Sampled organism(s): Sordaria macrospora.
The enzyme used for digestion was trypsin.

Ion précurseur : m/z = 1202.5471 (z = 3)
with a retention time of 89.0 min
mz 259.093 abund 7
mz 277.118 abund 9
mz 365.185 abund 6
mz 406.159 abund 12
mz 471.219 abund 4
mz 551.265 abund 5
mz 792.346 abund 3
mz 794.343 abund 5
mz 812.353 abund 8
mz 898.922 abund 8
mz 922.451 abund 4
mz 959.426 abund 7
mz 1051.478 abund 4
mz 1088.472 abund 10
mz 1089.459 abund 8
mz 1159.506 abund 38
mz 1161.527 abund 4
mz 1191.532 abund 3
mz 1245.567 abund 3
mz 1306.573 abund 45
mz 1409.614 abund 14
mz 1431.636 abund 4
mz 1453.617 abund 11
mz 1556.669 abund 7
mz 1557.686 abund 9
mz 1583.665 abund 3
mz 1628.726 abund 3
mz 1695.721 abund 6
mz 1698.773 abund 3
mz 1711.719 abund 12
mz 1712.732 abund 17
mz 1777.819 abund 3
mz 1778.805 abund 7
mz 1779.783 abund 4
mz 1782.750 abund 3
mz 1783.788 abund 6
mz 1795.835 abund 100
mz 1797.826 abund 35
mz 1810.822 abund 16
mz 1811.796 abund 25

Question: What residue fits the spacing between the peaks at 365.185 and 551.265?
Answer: Subtraction gives 186.080, which matches the residue mass of tryptophan (W) (186.079).

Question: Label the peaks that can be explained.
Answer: 365.185 -> y(3) +MSK, 551.265 -> y(4) +W, 794.343 -> y(6) +NE, 922.451 -> y(7) +K, 1051.478 -> y(8) +E, 1409.614 -> y(11) +TEQ, 1698.773 -> y(14) +AAF, 1795.835 -> y(15) +P, 812.353 -> b(7), 959.426 -> b(8) +F, 1088.472 -> b(9) +E, 1159.506 -> b(10) +A, 1306.573 -> b(11) +F, 1453.617 -> b(12) +F, 1711.719 -> b(14) +EE, 1810.822 -> b(15) +V, 1161.527 -> y(9)-H2O, 1777.819 -> y(15)-H2O, 1778.805 -> y(15)-NH3, 259.093 -> internal EE, 277.118 -> internal FE, 406.159 -> internal FEE, 1712.732 -> b(14) isotope

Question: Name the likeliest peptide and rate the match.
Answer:
1. DGPEREQFEAFFEEVPAAFTEQEKNEWMSK (99%)

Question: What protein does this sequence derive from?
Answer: MGS-like domain-containing protein (SMACR_05730, A0A8S8ZBR0), residues 503 to 532.

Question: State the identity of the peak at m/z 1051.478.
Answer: The peak at m/z 1051.478 is assigned to y(8), which represents the last 8 residues (EKNEWMSK), charge 1+.

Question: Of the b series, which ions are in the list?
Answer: b7, b8, b9, b10, b11, b12, b14 and b15.

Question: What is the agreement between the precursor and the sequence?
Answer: The expected m/z is 1202.5437, making the error +2.8 ppm.